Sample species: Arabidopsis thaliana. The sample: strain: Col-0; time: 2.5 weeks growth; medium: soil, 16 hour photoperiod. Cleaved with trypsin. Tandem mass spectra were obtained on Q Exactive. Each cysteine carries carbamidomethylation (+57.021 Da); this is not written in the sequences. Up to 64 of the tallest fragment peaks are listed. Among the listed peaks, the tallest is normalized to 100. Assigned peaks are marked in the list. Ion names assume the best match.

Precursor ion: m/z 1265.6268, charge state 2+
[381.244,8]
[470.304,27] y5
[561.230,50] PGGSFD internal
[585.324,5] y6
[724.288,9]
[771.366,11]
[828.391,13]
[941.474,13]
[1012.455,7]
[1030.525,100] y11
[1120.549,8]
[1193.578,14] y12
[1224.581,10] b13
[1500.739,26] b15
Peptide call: VAGDGPLGEAEDLLYPGGSFDPLGLA
Confidence in the match: 60%
Close rivals: other [40%]